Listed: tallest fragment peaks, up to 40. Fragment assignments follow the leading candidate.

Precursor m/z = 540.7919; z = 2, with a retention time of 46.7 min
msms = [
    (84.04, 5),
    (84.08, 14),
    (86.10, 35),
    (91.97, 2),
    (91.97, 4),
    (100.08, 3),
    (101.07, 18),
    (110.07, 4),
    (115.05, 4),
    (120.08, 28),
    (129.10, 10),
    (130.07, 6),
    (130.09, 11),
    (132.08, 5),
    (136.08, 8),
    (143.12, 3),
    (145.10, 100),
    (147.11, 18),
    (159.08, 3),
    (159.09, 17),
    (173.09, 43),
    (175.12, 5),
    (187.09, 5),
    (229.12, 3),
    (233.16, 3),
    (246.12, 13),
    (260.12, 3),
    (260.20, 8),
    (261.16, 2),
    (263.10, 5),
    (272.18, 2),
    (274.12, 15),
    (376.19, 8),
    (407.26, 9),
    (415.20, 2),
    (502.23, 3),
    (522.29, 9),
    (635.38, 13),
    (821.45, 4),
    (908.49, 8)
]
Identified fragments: y1 +K at 147.11, y2 +L at 260.20, y3 +F at 407.26, y4 +D at 522.29, y5 +L at 635.38, y6 +W at 821.45, y7 +S at 908.49, b2 +TA at 173.09, b3 +S at 260.12, y1-H2O at 129.10, y1-NH3 at 130.09, a2 at 145.10, int(AS) at 159.08, int(LD) at 229.12, int(FL-CO) at 233.16, int(SW-CO) at 246.12, int(FL) at 261.16, int(DF) at 263.10, int(SW) at 274.12, int(LDF) at 376.19, int(WLD) at 415.20, int(SWLD) at 502.23, imm(K-NH3) at 84.08, imm(L/I) at 86.10, imm(F) at 120.08, imm(W) at 159.09
Likeliest peptide: TASWLDFLK
Assignment confidence: 0.99
Mods: none | Molecular formula: C52H77N11O14 | Calculated mass: 1079.5651 Da | Cleavages seen: 7 of 8 | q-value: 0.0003 | Precursor neutral mass: 1079.569 Da

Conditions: The protein sample was treated with trypsin for digestion. How were the spectra acquired? On Q Exactive, using HCD.